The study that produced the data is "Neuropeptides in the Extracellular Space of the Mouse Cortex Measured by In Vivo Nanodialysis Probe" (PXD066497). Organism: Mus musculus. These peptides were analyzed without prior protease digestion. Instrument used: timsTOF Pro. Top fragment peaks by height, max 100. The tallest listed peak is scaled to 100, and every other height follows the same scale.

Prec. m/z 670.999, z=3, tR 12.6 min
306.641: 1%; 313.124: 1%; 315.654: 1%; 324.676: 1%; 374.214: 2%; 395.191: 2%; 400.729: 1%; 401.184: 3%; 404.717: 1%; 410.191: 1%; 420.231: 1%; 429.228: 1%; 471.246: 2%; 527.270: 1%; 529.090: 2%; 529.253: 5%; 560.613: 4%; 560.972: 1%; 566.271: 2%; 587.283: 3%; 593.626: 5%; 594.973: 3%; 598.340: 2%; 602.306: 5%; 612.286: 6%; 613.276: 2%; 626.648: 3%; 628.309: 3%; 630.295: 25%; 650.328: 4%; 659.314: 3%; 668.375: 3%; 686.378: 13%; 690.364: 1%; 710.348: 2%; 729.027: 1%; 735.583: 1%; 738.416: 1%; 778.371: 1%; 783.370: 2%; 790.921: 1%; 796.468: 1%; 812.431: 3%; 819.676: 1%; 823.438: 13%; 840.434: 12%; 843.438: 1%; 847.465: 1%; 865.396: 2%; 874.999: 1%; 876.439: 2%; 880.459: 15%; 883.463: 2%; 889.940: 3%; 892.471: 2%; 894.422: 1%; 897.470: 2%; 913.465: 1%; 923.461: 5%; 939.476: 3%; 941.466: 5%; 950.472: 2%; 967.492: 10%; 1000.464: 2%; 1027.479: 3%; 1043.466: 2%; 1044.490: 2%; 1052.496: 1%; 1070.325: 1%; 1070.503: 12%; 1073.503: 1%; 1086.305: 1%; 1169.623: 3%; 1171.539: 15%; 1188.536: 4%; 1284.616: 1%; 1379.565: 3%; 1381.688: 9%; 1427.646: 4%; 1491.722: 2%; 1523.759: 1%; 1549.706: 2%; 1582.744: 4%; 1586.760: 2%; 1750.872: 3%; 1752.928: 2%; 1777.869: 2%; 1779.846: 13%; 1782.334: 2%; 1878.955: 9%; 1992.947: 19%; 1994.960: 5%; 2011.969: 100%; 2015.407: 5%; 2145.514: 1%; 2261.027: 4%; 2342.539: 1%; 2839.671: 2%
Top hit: [+42.0106]-AMRQTPLTCSGHTRPVVD [high, 99%]
Modifications: acetylation on the N-terminus
Formula: C83H139N27O27S2
Monoisotopic mass: 2009.9775 Da
Explained intensity: 41%
Species: Mus musculus
Precursor neutral mass: 2009.975 Da
Assignments: 315.654 = b5++, 429.228 = y4, 471.246 = b8++, 529.253 = b4, 566.271 = b10++, 602.306 = a5, 612.286 = b5-H2O, 613.276 = b5-NH3, 630.295 = b5, 668.375 = y6-H2O, 686.378 = y6, 783.370 = b14-NH3++, 823.438 = y7, 840.434 = b7, 880.459 = y8, 889.940 = b16++, 923.461 = b8-H2O, 939.476 = b17++, 941.466 = b8, 950.472 = y9-NH3, 967.492 = y9, 1027.479 = b9-NH3, 1044.490 = b9, 1052.496 = y10-H2O, 1070.503 = y10, 1171.539 = y11, 1188.536 = b11, 1284.616 = y12, 1381.688 = y13, 1582.744 = b14